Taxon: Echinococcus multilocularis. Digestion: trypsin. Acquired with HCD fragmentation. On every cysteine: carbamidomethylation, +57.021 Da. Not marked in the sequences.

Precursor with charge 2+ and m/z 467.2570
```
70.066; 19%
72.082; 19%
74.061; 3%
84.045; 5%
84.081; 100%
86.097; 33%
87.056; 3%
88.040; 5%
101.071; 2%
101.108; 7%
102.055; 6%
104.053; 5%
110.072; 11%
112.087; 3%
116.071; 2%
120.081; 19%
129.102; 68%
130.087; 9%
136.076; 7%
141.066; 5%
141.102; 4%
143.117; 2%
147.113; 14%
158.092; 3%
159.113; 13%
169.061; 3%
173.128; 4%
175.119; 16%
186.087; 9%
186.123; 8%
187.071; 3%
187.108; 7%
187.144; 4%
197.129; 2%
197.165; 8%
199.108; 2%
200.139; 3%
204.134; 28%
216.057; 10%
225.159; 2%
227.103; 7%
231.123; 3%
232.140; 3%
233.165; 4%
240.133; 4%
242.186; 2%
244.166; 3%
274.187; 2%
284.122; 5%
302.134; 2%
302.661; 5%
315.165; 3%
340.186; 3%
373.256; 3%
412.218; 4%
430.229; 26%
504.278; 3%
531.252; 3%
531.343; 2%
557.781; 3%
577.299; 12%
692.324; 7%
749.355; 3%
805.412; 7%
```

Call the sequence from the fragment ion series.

Precursor m/z = 467.2570, charge = 2+, neutral mass = 932.499 Da.

y series | from C-terminus | start H2O + H+ (19.018):
y1 147.113: +128.095 = K
y2 204.134: +57.021 = G
y4 430.229: +226.095 = a mass that would fit E + P
y5 577.299: +147.070 = F
y6 692.324: +115.025 = D
y7 805.412: +113.088 = L/I
Last y ion to MH+: 128.09 = K

Starting from a proton (1.007), the b series reads from the N-terminus:
b2 242.186: +241.179 = a mass that would fit K + L/I
b4 504.278: +262.092 = a mass that would fit D + F, or M + M

From these steps alone: KLDF(226.095 Da)GK. Any L could be I.

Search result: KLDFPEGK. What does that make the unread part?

Gap 226.095 -> PE (226.095)
The peptide's calculated mass is 932.497 Da.

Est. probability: 99%
Identified fragments:
| m/z | ion |
|---|---|
| 147.113 | y(1) |
| 204.134 | y(2) |
| 430.229 | y(4) |
| 577.299 | y(5) |
| 692.324 | y(6) |
| 805.412 | y(7) |
| 242.186 | b(2) |
| 504.278 | b(4) |
| 129.102 | y(1)-H2O |
| 130.087 | y(1)-NH3 |
| 186.123 | y(2)-H2O |
| 187.108 | y(2)-NH3 |
| 315.165 | y(3)-H2O |
| 412.218 | y(4)-H2O |
| 225.159 | b(2)-NH3 |
| 340.186 | b(3)-NH3 |
| 101.108 | a(1) |
| 284.122 | internal PEG |
| 70.066 | immonium P |
| 84.045 | immonium E-H2O |
| 84.081 | immonium K-NH3 |
| 86.097 | immonium L/I |
| 88.040 | immonium D |
| 102.055 | immonium E |
| 120.081 | immonium F |